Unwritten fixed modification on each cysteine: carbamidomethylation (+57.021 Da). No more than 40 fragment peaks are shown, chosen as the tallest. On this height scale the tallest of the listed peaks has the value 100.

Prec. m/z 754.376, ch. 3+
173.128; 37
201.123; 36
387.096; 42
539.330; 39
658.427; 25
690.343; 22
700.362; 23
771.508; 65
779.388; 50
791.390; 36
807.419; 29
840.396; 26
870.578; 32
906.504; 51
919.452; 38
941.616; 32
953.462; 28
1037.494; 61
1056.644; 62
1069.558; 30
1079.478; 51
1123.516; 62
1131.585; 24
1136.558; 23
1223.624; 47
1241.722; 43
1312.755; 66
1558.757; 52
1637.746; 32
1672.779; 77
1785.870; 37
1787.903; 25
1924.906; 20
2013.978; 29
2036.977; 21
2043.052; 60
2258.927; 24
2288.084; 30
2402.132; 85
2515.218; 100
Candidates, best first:
1. APEGIEPLVYLCQTDTEAVR (0.90)
Modified residues: only the fixed ones
Theoretical neutral mass: 2260.1045 Da
Bond coverage: 7 of 19
Protein: Rho family-interacting cell polarization regulator 1 (RIPOR1, Q6ZS17)
Residues: 1162-1181
Organism: Homo sapiens
Observed mass: 2260.106 Da
Stretches of unproven order: A1-L8, D15-R20
Fragment assignments: y9 at 1079.48 | b9 at 906.50 | y8 at 919.45 | y7 at 791.39 | b10 at 1069.56 | b8 at 807.42 | y6 at 690.34

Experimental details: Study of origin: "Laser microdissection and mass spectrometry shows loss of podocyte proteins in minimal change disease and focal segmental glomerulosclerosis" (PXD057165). The sample was sourced from Homo sapiens. Sample conditions: material: kidney glomeruli (laser-microdissected, FFPE biopsy); clinical group: membranous nephropathy. The digesting enzyme was trypsin. Spectrometer: Q Exactive.